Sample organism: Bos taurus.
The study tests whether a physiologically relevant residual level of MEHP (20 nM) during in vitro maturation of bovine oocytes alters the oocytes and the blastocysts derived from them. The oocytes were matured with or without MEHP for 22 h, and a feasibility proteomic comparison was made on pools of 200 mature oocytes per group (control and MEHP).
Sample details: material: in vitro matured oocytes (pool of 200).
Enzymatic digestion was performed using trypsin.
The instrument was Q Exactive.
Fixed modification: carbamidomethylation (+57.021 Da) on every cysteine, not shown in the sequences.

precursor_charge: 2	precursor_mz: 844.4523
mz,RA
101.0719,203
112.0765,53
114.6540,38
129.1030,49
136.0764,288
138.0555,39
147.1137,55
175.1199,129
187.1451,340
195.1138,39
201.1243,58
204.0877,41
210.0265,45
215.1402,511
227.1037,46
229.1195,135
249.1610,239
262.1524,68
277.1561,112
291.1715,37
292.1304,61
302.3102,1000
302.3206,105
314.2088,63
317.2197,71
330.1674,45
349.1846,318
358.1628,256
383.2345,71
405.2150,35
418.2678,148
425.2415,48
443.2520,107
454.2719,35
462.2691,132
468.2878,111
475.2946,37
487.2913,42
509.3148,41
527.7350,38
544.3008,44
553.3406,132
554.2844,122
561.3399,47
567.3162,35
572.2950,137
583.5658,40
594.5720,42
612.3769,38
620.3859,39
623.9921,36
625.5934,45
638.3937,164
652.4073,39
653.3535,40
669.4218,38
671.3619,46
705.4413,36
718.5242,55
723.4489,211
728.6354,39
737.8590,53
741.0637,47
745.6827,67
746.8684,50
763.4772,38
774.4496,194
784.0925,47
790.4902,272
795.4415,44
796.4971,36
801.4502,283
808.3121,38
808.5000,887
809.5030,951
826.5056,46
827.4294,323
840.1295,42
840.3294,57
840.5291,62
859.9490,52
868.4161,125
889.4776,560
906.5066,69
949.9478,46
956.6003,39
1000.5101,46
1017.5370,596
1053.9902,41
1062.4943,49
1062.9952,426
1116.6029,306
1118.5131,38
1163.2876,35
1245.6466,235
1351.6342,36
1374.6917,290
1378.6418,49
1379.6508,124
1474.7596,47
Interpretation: TIVEEVQDGRVISSR (90%)
Chemical formula: C70H122N22O26; Theoretical neutral mass: 1686.8901 Da; Explained intensity: 35%; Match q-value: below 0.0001; Neutral mass: 1686.890 Da; Residues whose order the peaks leave open: T1-I2, D8-R10
Interpreted peaks:
101.07	Q immonium
175.12	y1
187.15	a2
215.14	b2
262.15	y2
314.21	b3
349.18	y3
358.16	int VEE
425.24	b4-H2O
443.25	b4
462.27	y4
544.30	a5
554.28	b5-H2O
561.34	y5
572.30	b5
653.35	b6-H2O
671.36	b6
889.48	y8
1000.51	y9-NH3
1017.54	y9
1116.60	y10
1245.65	y11
1374.69	y12